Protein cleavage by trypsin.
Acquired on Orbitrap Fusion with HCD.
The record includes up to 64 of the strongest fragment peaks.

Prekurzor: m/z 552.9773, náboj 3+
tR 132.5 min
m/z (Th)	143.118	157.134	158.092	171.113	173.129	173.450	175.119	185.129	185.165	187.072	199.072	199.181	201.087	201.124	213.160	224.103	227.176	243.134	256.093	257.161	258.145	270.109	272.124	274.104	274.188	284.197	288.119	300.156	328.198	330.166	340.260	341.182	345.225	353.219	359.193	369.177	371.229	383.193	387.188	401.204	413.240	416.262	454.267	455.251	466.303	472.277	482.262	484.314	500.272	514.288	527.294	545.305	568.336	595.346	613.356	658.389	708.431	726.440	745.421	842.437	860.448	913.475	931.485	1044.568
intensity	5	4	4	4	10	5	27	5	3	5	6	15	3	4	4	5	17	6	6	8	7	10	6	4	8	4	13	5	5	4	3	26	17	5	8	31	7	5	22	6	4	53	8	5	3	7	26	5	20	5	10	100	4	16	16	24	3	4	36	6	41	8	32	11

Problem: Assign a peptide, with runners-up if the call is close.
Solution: ESAVILLADSIEAAVR, secure

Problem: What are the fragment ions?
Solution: 175.119 y1, 274.188 y2, 345.225 y3, 416.262 y4, 545.305 y5, 658.389 y6, 745.421 y7, 860.448 y8, 931.485 y9, 1044.568 y10, 288.119 b3, 387.188 b4, 500.272 b5, 613.356 b6, 726.440 b7, 158.092 y1-17, 257.161 y2-17, 328.198 y3-17, 527.294 y5-18, 842.437 y8-18, 913.475 y9-18, 199.072 b2-18, 270.109 b3-18, 369.177 b4-18, 482.262 b5-18, 595.346 b6-18, 708.431 b7-18, 359.193 a4, 472.277 a5, 143.118 internal AV-28, 157.134 internal LA-28, 171.113 internal AV, 173.129 internal SI-28, 185.129 internal LA, 185.165 internal VI-28, 187.072 internal AD, 199.181 internal IL-28, 201.087 internal EA, 201.124 internal SI, 213.160 internal VI, 227.176 internal IL, 243.134 internal IE, 256.093 internal ADS-18, 258.145 internal SAV, 272.124 internal EAA, 274.104 internal ADS, 284.197 internal AVI, 300.156 internal LAD, 330.166 internal SIE, 340.260 internal ILL, 371.229 internal SAVI, 401.204 internal SIEA, 413.240 internal LLAD